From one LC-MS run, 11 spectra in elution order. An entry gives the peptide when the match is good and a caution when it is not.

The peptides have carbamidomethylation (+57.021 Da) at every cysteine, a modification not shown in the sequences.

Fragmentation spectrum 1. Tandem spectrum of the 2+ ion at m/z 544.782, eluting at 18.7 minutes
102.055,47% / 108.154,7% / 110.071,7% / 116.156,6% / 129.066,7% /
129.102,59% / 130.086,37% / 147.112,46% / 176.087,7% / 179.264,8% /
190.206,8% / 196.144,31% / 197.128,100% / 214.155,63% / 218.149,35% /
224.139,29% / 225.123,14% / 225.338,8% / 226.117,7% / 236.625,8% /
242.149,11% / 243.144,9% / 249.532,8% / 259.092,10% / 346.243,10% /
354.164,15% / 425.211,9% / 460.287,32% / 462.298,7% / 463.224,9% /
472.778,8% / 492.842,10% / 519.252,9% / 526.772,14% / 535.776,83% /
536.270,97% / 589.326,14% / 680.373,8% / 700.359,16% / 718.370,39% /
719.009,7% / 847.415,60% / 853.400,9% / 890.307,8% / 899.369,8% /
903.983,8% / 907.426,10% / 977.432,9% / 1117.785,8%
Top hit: QLEEENKAK
Certainty: 0.99
Elemental formula: C45H77N13O18
Fragment assignments: imm E (102.055) | y1-H2O (129.102) | y1-NH3 (130.086) | y1 (147.112) | a2 (214.155) | y2 (218.149) | b2-H2O (224.139) | b2-NH3 (225.123) | b2 (242.149) | internal-NK (243.144) | internal-EE (259.092) | y3 (346.243) | b3-NH3 (354.164) | y4 (460.287) | parent-H2O^2 (535.776) | parent-NH3^2 (536.270) | y5 (589.326) | y6-H2O (700.359) | y6 (718.370) | y7 (847.415) | b7-H2O (853.400)

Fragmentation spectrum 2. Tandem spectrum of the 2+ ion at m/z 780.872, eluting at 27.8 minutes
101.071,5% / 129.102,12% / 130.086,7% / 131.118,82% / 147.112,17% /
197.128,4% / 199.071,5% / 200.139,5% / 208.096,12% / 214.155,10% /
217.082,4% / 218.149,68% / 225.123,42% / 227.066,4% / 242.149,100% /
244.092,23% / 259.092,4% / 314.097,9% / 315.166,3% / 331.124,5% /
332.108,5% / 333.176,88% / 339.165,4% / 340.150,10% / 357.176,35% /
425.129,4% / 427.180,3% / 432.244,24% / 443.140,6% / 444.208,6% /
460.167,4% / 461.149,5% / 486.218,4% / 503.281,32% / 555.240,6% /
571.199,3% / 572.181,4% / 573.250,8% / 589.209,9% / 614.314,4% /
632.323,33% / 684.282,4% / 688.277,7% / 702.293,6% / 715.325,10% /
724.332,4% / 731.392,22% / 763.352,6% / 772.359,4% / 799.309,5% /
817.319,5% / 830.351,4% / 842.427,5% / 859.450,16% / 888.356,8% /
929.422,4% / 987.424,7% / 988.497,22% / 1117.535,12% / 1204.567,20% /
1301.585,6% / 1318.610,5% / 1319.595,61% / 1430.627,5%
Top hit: LQDSEEQVEAVN[+0.9840]AK
Certainty: 0.99
Elemental formula: C64H105N17O28
Fragment assignments: imm Q (101.071) | y1-H2O (129.102) | y1-NH3 (130.086) | y1 (147.112) | internal-SE-H2O (199.071) | y2-H2O (200.139) | a2 (214.155) | internal-SE (217.082) | y2 (218.149) | b2-NH3 (225.123) | b2 (242.149) | internal-QD (244.092) | internal-EE (259.092) | internal-DSE-H2O (314.097) | y3-H2O (315.166) | internal-QDS (331.124) | internal-DSE (332.108) | y3 (333.176) | b3-H2O (339.165) | b3-NH3 (340.150) | b3 (357.176) | b4-NH3 (427.180) | y4 (432.244) | b4 (444.208) | internal-QDSE (460.167) | internal-DSEE (461.149) | internal-EEQV (486.218) | y5 (503.281) | b5-H2O (555.240) | b5 (573.250) | y6-H2O (614.314) | y6 (632.323) | b6-H2O (684.282) | b6 (702.293) | y13-H2O^2 (715.325) | y13^2 (724.332) | y7 (731.392) | parent-NH3^2 (772.359) | b7 (830.351) | y8-NH3 (842.427) | y8 (859.450) | b8 (929.422) | y9 (988.497) | y10 (1117.535) | y11 (1204.567) | y12-H2O (1301.585) | y12 (1319.595) | y13-NH3 (1430.627)

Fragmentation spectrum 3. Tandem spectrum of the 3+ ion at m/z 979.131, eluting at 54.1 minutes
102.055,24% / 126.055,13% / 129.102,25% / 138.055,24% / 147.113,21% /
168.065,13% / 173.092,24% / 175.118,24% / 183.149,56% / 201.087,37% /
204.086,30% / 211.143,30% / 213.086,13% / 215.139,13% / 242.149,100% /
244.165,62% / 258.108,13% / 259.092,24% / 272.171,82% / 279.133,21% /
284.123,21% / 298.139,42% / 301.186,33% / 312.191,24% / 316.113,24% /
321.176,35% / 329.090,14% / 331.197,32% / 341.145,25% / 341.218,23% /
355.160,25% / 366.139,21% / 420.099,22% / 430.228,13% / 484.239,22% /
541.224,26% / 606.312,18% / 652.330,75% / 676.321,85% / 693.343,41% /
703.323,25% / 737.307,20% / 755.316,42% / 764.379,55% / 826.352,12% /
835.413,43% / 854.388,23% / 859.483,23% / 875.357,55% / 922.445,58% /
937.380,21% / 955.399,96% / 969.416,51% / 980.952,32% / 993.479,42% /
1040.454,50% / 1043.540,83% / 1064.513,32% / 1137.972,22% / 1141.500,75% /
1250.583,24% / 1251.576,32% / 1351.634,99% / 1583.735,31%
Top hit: IQVSSEKEAAPDAGAEPITADSDPAYSSK via the M+1 peak
Certainty: 0.90
Elemental formula: C124H196N32O50
Fragment assignments: imm E (102.055) | y1-H2O (129.102) | y1 (147.113) | b2 (242.149) | internal-GAE (258.108) | internal-APD (284.123) | internal-AEP (298.139) | internal-PIT (312.191) | y3 (321.176) | internal-PDAG (341.145) | b3 (341.218) | internal-AAPD (355.160) | y4 (484.239) | internal-PDAGAE (541.224) | y6 (652.330) | y13^2 (676.321) | y8 (854.388) | y9 (969.416) | y10 (1040.454) | b10 (1043.540) | y11 (1141.500) | y13 (1351.634)

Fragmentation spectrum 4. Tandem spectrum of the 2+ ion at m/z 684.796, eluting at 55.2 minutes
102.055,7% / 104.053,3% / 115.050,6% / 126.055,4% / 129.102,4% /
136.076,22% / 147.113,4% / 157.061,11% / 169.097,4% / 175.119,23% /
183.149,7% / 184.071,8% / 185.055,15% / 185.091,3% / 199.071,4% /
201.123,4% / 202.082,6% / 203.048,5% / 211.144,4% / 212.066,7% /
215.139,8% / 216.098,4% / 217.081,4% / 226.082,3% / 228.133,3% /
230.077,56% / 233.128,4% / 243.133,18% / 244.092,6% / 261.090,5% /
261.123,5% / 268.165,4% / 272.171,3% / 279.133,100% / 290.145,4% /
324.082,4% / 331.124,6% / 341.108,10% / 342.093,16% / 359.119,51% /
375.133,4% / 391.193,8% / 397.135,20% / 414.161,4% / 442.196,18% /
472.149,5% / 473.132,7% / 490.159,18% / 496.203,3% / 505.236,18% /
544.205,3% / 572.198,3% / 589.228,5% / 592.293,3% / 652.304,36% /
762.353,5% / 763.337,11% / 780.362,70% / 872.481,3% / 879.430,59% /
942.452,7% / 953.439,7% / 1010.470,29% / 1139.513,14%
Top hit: NN[+0.9840]EMVQFNTDR
Certainty: 0.85
Lower-ranked matches: N[+0.9840]NEMVQFNTDR (prob. 0.15)
The site of the modification is ambiguous.
Elemental formula: C55H85N17O22S
Fragment assignments, assuming the first: imm E (102.055) | imm M (104.053) | y1 (175.119) | internal-TD-H2O (199.071) | a2 (202.082) | b2-H2O (212.066) | internal-NT (216.098) | internal-TD (217.081) | internal-VQ (228.133) | b2 (230.077) | internal-EM (261.090) | y2 (290.145) | a3 (331.124) | b3-H2O (341.108) | b3-NH3 (342.093) | b3 (359.119) | y3 (391.193) | b4-H2O (472.149) | b4-NH3 (473.132) | b4 (490.159) | y4 (505.236) | b5-NH3 (572.198) | b5 (589.228) | y5 (652.304) | y6-H2O (762.353) | y6-NH3 (763.337) | y6 (780.362) | y7 (879.430) | y8 (1010.470) | y9 (1139.513)

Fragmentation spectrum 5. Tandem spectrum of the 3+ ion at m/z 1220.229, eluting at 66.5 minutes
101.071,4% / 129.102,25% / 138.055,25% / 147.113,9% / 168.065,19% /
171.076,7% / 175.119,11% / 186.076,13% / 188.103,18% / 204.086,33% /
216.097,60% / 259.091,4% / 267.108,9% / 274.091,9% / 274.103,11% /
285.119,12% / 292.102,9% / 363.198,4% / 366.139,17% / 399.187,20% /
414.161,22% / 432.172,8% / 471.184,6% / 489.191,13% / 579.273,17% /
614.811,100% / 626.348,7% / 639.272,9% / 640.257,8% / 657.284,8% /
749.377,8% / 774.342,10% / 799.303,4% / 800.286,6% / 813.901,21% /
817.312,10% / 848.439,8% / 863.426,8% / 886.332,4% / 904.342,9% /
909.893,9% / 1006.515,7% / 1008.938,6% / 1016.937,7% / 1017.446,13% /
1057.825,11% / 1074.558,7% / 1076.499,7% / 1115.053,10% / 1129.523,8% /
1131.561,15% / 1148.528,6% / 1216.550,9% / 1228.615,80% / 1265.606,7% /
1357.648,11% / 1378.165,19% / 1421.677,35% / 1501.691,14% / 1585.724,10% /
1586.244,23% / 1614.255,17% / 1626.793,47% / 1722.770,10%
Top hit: NTSEGPACSPEETASESAKVPTAEPPGEVAVSESTR
Certainty: 0.90
Elemental formula: C149H240N42O63S
Fragment assignments: y1 (175.119) | a2 (188.103) | b2 (216.097) | internal-EE (259.091) | internal-SEG (274.103) | b3-H2O (285.119) | y3 (363.198) | internal-PTAE (399.187) | b4-H2O (414.161) | b4 (432.172) | b5-H2O (471.184) | b5 (489.191) | y5 (579.273) | y12^2 (614.811) | b7-H2O (639.272) | b7-NH3 (640.257) | b7 (657.284) | y7 (749.377) | b8-H2O (799.303) | b8-NH3 (800.286) | y16^2 (813.901) | b8 (817.312) | y8 (848.439) | y17^2 (863.426) | b9-H2O (886.332) | b9 (904.342) | y20^2 (1006.515) | b20^2 (1016.937) | b20^2 iso1 (1017.446) | y11 (1131.561) | y34^3 (1148.528) | y12 (1228.615) | y13 (1357.648) | y27^2 (1378.165) | y28^2 (1421.677) | y29^2 (1501.691) | y32^2 (1614.255) | y16 (1626.793)

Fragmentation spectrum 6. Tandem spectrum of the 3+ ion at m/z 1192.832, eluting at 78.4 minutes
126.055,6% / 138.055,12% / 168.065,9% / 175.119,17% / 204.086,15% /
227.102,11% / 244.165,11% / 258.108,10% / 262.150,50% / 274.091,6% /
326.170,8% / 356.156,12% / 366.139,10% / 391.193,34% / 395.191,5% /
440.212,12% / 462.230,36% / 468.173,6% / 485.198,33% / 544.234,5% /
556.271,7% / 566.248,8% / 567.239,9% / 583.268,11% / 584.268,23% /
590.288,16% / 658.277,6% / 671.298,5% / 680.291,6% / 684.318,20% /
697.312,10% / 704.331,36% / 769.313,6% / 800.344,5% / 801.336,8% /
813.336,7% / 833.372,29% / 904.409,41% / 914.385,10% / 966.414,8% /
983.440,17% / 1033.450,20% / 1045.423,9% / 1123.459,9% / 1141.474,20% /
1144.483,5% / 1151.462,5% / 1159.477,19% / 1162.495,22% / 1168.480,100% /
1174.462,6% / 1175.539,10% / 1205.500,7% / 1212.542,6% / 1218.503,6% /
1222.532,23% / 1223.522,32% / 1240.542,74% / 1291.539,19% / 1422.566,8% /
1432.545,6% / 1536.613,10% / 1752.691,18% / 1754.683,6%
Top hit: QEPEVNGGSGDAVPSGNEVSENMEEEAENQAESR via the M+1 peak
Certainty: 0.60
Lower-ranked matches: QEPEVNGGSGDAVPSGN[+0.9840]EVSENMEEEAENQAESR (prob. 0.30)
A deamidated peptide is hard to tell from a heavier isotope of the unmodified one.
Fragment assignments, assuming the first: y1 (175.119) | internal-EP (227.102) | b2 (258.108) | y2 (262.150) | internal-PEV (326.170) | internal-PSGN (356.156) | y3 (391.193) | internal-PEVN (440.212) | y4 (462.230) | internal-PSGNE (485.198) | b5-NH3 (566.248) | b5 (583.268) | internal-PSGNEV (584.268) | y5 (590.288) | b6-NH3 (680.291) | b6 (697.312) | y6 (704.331) | y7 (833.372) | y8 (904.409) | y9 (1033.450) | b12-H2O (1123.459) | b12 (1141.474) | y10-H2O (1144.483) | y21-H2O^2 (1159.477) | y10 (1162.495) | y21^2 (1168.480) | a13 (1212.542) | b13-H2O (1222.532) | b13-NH3 (1223.522) | b13 (1240.542) | y11 (1291.539) | y12 (1422.566) | y13 (1536.613) | y15 (1752.691)

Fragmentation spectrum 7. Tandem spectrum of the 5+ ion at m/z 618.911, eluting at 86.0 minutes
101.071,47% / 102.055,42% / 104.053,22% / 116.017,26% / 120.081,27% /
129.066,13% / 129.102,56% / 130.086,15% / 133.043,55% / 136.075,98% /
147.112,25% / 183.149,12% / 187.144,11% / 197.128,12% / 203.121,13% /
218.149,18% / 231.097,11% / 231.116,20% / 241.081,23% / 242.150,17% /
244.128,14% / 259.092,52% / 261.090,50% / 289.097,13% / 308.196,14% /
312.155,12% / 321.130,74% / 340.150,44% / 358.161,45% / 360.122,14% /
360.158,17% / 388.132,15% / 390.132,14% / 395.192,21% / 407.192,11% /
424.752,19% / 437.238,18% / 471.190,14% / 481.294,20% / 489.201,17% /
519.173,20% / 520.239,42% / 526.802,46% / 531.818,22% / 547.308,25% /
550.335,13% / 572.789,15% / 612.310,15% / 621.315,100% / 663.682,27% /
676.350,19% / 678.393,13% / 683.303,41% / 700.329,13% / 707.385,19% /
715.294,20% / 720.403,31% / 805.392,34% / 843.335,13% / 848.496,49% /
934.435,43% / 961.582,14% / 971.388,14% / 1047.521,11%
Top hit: KDFEYCQLQSKVEDEQTLGLQFQKK via the M+1 peak
Certainty: 0.90
Elemental formula: C136H213N35O45S
Fragment assignments: imm Q (101.071) | imm E (102.055) | imm F (120.081) | y1-H2O (129.102) | y1-NH3 (130.086) | imm C(cam) (133.043) | imm Y (136.075) | y1 (147.112) | b2 (244.128) | y7^2 (424.752) | y8^2 (481.294) | b4 (520.239) | y9^2 (531.818) | y4 (550.335) | y5 (678.393) | b5 (683.303) | b6 (843.335) | y7 (848.496) | y8 (961.582) | b7 (971.388)

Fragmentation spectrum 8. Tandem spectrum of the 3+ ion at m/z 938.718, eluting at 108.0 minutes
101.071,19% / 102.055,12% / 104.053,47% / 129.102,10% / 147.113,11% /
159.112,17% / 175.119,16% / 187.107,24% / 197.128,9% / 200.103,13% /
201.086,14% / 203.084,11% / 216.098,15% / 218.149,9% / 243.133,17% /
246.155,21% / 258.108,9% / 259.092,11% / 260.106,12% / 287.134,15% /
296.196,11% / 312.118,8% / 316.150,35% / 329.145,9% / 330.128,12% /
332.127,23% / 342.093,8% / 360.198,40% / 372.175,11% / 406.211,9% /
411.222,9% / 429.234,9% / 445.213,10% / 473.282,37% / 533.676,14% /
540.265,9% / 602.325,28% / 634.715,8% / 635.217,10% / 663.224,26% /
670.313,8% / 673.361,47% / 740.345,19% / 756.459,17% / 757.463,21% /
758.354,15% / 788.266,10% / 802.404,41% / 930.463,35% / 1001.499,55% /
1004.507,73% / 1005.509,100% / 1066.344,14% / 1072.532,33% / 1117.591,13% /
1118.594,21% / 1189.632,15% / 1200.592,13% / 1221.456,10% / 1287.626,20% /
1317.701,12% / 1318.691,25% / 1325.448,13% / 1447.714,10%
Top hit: QDDADQDMM[+15.9949]MAGMASQAAQEAEINAR
Certainty: 0.65
Lower-ranked matches: QDDADQDM[+15.9949]MMAGMASQAAQEAEINAR (prob. 0.35)
The site of the modification is ambiguous.
Fragment assignments, assuming the first: a1 (101.071) | imm E (102.055) | imm M (104.053) | y1 (175.119) | internal-QA (200.103) | internal-EA (201.086) | internal-MA (203.084) | a2 (216.098) | internal-EI (243.133) | y2 (246.155) | internal-QE (258.108) | internal-MAG (260.106) | internal-ASQ (287.134) | internal-EAE-H2O (312.118) | internal-AQE (329.145) | internal-EAE (330.128) | b3-NH3 (342.093) | y3 (360.198) | y4 (473.282) | y5 (602.325) | y6 (673.361) | b7 (788.266) | y7 (802.404) | y8 (930.463) | y9 (1001.499) | b9 (1066.344) | y10 (1072.532) | y11 (1200.592) | y12 (1287.626) | b12 (1325.448)
Likely interfering peptide: SVELEEALPVTTAEGMAK, 2+, precursor 937.97. Ions: y1 (147.113) | b2 (187.107) | y2 (218.149) | b3 (316.150) | y4 (406.211) | b4 (429.234) | b7 (758.354) | y10 (1004.507) | y11 (1117.591)

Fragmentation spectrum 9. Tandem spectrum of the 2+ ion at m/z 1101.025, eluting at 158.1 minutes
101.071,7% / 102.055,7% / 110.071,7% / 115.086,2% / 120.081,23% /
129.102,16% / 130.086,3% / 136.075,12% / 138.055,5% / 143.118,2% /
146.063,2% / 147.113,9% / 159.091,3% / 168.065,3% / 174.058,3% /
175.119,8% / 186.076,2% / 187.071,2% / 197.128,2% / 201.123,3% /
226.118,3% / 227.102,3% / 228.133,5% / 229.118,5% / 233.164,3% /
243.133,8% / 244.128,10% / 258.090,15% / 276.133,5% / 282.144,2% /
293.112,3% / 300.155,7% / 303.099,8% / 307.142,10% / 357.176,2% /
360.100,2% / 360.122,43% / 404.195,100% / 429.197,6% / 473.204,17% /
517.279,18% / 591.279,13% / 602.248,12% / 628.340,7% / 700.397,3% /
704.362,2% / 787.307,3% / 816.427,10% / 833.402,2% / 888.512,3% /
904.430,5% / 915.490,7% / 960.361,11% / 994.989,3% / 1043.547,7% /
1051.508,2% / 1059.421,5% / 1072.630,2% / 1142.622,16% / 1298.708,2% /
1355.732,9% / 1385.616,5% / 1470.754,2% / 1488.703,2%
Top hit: [+43.0058]-MEGLEENGGVVQVGELLPCK
Certainty: 0.90
Elemental formula: C92H153N25O33S2
Fragment assignments: imm Q (101.071) | imm E (102.055) | y1-H2O (129.102) | y1-NH3 (130.086) | y1 (147.113) | internal-EGL-H2O (282.144) | internal-EGL (300.155) | y2 (307.142) | y3 (404.195) | internal-EGLE (429.197) | y4 (517.279) | y7 (816.427) | y8 (915.490) | b9 (960.361) | y9 (1043.547) | y10 (1142.622) | y12 (1298.708) | y13 (1355.732)

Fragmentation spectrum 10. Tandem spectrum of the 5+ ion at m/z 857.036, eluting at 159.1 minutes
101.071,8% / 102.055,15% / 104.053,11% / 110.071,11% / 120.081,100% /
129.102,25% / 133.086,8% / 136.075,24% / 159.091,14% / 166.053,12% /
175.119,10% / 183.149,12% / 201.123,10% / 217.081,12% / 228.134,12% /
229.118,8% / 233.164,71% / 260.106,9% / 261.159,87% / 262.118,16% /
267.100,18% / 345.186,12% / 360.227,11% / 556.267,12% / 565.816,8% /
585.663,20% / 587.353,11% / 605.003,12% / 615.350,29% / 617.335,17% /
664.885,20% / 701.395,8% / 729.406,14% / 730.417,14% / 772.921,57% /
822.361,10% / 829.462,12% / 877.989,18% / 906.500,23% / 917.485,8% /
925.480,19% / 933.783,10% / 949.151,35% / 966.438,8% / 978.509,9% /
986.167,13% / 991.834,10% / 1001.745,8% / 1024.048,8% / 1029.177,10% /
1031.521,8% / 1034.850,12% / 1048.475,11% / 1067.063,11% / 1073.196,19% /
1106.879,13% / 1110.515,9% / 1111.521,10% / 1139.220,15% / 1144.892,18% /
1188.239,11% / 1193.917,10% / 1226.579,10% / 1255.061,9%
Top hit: LFVGGLNFNTDEQALEDHFSSFGPISEVVVVKDRETQR via the M+1 peak
Certainty: 0.85
Elemental formula: C190H291N51O62
Fragment assignments: imm Q (101.071) | imm E (102.055) | imm H (110.071) | imm F (120.081) | y1 (175.119) | internal-IS (201.123) | internal-TD (217.081) | internal-LN (228.134) | internal-EV (229.118) | a2 (233.164) | b2 (261.159) | internal-NF (262.118) | y5^2 (345.186) | b3 (360.227) | y9^2 (565.816) | y15^3 (585.663) | b6 (587.353) | y10^2 (615.350) | y11^2 (664.885) | b7 (701.395) | y12^2 (729.406) | y13^2 (772.921) | y14^2 (829.462) | y15^2 (877.989) | y16^2 (906.500) | y24^3 (925.480) | y25^3 (949.151) | y26^3 (991.834) | y27^3 (1034.850) | y19^2 (1067.063) | y28^3 (1073.196) | y29^3 (1106.879) | y30^3 (1144.892) | y31^3 (1193.917) | b23-NH3^2 (1255.061)

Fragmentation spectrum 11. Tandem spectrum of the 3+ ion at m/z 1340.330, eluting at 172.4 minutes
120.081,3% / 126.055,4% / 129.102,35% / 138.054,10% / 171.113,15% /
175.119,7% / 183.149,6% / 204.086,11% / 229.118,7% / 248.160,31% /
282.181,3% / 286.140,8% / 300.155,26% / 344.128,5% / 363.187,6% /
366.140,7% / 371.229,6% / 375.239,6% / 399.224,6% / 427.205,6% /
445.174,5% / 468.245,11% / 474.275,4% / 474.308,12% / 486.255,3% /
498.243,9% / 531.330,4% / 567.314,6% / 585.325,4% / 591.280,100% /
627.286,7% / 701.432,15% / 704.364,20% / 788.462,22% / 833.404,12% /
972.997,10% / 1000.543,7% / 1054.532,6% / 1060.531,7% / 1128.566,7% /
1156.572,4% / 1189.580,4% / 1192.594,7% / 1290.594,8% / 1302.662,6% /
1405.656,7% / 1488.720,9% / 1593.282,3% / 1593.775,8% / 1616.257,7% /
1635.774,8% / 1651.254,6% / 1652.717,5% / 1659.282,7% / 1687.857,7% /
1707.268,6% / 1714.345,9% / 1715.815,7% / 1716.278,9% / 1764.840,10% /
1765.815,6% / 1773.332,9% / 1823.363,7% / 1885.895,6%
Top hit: KVFVGGLSPDTSEEQIKEYFGAFGEIENIELPMDTK via the M+1 peak
Certainty: 0.90
Elemental formula: C181H277N41O60S
Fragment assignments: imm F (120.081) | y1-H2O (129.102) | internal-GL (171.113) | y2 (248.160) | internal-GEI (300.155) | internal-PMD (344.128) | y3 (363.187) | internal-IKE (371.229) | b3 (375.239) | internal-PMDT (445.174) | b4 (474.308) | b5 (531.330) | y5 (591.280) | b7 (701.432) | y6 (704.364) | b8 (788.462) | y7 (833.404) | b18^2 (972.997) | b10 (1000.543) | b19^2 (1054.532) | y9 (1060.531) | b21^2 (1156.572) | y10 (1189.580) | y11 (1302.662) | y13 (1488.720) | b29^2 (1593.282) | b29^2 iso1 (1593.775) | y14 (1635.774) | y29^2 (1659.282) | b16 (1687.857) | b31^2 (1714.345) | y30^2 (1715.815) | b34^2 (1885.895)

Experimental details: Sample organism: Homo sapiens. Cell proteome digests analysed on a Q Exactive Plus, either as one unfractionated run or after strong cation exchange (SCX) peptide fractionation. Recorded for this sample: method: strong cation exchange fractionation; extract: strong cation exchange peptide fraction; fraction: SCX fraction 2. Proteolysis was carried out with trypsin. Fragmentation = HCD.